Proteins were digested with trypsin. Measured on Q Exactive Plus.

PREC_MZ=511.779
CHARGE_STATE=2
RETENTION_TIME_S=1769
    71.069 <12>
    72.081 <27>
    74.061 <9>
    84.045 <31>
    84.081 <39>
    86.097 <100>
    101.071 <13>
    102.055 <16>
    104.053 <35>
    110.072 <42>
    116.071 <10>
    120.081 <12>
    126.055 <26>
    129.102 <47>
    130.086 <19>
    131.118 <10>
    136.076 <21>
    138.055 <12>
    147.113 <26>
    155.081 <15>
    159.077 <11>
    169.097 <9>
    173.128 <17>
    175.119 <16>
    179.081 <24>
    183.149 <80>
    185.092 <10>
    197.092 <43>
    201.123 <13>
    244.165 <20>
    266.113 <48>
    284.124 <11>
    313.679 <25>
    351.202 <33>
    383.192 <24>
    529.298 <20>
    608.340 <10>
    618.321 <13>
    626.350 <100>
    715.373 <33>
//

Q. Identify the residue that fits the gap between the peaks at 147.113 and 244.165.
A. Subtraction gives 97.052, which matches the residue mass of proline (P) (97.053).

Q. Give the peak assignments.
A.
147.113  y1
244.165  y2
529.298  y5
626.350  y6
313.679  y6^2
284.124  b3
129.102  y1-H2O
130.086  y1-NH3
608.340  y6-H2O
266.113  b3-H2O
102.055  a1
159.077  a2
383.192  internal-PPST
74.061  imm(T)
84.045  imm(E-H2O)
84.081  imm(K-NH3)
86.097  imm(L/I)

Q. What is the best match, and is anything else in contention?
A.
1) EGPIPPSTPK: 0.99

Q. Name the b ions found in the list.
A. b3.

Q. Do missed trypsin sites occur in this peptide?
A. It has none.

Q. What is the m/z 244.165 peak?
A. m/z 244.165 is y2: the last 2 residues (PK), charge 1+.

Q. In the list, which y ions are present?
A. y1, y2, y5 and y6.